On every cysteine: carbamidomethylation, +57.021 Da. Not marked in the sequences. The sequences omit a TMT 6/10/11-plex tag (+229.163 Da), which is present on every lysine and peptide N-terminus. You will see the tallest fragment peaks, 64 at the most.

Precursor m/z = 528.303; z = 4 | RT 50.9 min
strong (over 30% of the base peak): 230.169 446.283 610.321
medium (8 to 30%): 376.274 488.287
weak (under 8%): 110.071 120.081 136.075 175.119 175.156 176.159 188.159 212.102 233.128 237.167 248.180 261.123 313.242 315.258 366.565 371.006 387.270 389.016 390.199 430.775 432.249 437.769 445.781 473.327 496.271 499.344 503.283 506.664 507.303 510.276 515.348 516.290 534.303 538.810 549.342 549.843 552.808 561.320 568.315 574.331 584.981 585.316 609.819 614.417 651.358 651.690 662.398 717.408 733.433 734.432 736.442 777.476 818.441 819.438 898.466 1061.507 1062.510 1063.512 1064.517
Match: CLKDEDPYVRK - 99%
Monoisotopic mass: 2109.1861 Da; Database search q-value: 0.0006; Measured neutral mass: 2109.183 Da; Order taken from the database: P7-R10
Annotation:
y5(2+) 446.28
b6(2+) 610.32
cleaved tag 230.17
b4(2+) 488.29
y1 376.27
y5-17(2+) 437.77
y10(3+) 574.33
int PY-28 233.13
b5(2+) 552.81
immonium Y 136.08
y3-17 614.42
b3(2+) 430.78
int PY 261.12
b1 390.20
y4-17 777.48
b2 503.28
y2-17 515.35
y7(2+) 568.32
int PYVR 516.29

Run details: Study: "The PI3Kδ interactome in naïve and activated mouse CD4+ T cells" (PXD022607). Material from Mus musculus was analysed. The sample: material: CD4+ T cell blasts; extract: streptavidin affinity purification; mixed: p110δ-AviTag vs control pull-down, unstimulated vs TCR-stimulated. Digestion: trypsin. The peptide ions were fragmented by HCD; the mass spectrometer was Q Exactive Plus.